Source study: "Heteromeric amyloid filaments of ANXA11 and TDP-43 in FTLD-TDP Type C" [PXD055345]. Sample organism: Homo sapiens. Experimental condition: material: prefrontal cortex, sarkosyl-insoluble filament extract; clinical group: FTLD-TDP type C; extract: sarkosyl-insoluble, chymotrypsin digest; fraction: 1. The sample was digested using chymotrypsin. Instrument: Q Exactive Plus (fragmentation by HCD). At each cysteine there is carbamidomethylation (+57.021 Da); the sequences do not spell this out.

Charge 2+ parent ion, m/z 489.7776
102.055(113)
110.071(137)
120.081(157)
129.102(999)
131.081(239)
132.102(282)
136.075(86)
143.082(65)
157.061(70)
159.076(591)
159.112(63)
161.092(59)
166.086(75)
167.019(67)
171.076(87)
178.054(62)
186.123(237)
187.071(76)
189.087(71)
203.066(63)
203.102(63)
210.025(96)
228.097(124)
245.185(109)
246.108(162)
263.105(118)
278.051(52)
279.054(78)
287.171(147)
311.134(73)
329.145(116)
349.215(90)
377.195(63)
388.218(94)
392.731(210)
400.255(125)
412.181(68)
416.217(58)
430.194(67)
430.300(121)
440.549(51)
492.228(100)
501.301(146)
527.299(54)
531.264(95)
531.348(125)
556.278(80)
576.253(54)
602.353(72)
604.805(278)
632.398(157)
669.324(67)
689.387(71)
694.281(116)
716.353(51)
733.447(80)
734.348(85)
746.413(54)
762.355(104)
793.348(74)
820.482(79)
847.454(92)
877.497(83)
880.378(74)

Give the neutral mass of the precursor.
Take the m/z, subtract 1.00728, multiply what remains by 2, and you get 977.541 Da.

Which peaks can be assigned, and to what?
* 132.10 = y1
* 245.19 = y2
* 430.30 = y4
* 531.35 = y5
* 632.40 = y6
* 733.45 = y7
* 820.48 = y8
* 877.50 = y9
* 159.08 = b2
* 246.11 = b3
* 847.45 = b9
* 228.10 = b3-18
* 329.15 = b4-18
* 430.19 = b5-18
* 716.35 = b8-18
* 131.08 = a2
* 287.17 = int TGK
* 388.22 = int TTGK
* 400.26 = int TGKI

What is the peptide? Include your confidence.
TGSTTTGKIL (0.99)

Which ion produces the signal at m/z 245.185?
The peak at m/z 245.185 comes from y2, that is, the last 2 residues (IL), charge 1+.

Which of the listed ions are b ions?
b2, b3 and b9.

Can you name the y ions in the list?
y1, y2, y4, y5, y6, y7, y8 and y9.

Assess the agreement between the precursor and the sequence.
Calculated m/z 489.7769 implies an error of +1.3 ppm.